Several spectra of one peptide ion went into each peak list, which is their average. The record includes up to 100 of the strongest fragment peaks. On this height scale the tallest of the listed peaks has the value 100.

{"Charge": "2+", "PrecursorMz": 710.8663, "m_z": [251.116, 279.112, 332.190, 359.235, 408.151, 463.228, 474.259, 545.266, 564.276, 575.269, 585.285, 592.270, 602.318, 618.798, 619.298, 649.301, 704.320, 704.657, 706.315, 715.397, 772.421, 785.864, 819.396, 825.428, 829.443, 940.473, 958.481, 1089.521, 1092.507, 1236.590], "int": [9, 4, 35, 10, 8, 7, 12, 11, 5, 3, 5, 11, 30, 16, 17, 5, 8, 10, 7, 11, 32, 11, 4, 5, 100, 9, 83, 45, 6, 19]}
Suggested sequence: ALFMEGGIQDLAR
Chance of being right: 99%
Modified residues: none; Theoretical neutral mass: 1419.7180 Da; Share of listed intensity explained: 91%; Bond coverage: 9 of 12; Species: Zea mays; Order not shown by the fragments: A1-L2, L11-R13
What each peak is:
- int. FM-CO, 251.116
- int. FM, 279.112
- b3, 332.190
- y3, 359.235
- int. FME, 408.151
- b4, 463.228
- y4, 474.259
- y10²⁺, 545.266
- a5, 564.276
- y5-NH3, 585.285
- b5, 592.270
- y5, 602.318
- y11²⁺, 618.798
- y11²⁺ iso1, 619.298
- b7, 706.315
- y6, 715.397
- y7, 772.421
- b8, 819.396
- y8, 829.443
- y9-H2O, 940.473
- y9, 958.481
- y10, 1089.521
- y11, 1236.590

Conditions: In terms of species, the sample is from Zea mays. The fragmentation method was CID.